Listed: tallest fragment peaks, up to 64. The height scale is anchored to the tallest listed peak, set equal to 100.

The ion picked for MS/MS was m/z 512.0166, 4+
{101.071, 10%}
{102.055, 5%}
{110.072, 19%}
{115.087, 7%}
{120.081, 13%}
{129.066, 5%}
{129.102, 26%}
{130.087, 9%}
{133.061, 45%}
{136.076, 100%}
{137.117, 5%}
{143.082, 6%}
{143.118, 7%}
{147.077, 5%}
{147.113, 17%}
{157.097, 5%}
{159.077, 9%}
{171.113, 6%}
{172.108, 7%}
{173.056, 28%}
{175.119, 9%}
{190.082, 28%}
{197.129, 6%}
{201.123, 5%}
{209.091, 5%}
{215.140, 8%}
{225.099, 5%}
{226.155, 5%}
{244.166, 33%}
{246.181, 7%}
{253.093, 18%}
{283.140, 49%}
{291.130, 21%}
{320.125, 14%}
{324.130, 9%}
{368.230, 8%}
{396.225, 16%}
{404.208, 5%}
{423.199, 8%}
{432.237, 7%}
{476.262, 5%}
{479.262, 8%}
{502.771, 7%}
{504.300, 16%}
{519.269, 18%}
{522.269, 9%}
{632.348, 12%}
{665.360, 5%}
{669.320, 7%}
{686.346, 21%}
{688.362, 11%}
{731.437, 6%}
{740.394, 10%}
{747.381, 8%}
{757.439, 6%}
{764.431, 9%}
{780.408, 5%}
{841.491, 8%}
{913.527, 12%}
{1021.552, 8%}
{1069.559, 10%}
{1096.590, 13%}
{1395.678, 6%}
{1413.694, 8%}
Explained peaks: 101.071 [immonium Q], 110.072 [immonium H], 175.119 [y1], 432.237 [y3], 519.269 [y4], 632.348 [y5], 731.437 [b6], 747.381 [y6], 1069.559 [b9], 1395.678 [b12-H2O], 1413.694 [b12]
Proposed sequence: RPLQVHHSNQTDLSAWR
Estimated probability: 90%
Modifications: none
Formula: C88H137N31O26
Calculated mass: 2044.0351 Da
Precursor error: +1.1 ppm
Matched intensity: 14%
Backbone bonds with an ion: 7 of 16
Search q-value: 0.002
Taxon: Gallus gallus
Precursor neutral mass: 2044.037 Da
Stretches of unproven order: R1-H6, H7-N9, Q10-T11, A15-W16

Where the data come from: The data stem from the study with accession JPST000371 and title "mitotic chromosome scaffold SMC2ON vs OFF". The sample was prepared from Gallus gallus. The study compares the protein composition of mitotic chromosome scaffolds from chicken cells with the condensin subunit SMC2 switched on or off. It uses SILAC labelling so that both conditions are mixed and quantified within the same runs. Sample details: material: mitotic chromosome scaffold; silac mix: SMC2 on versus SMC2 off. The digestion used trypsin. MS instrument: LTQ Orbitrap Velos.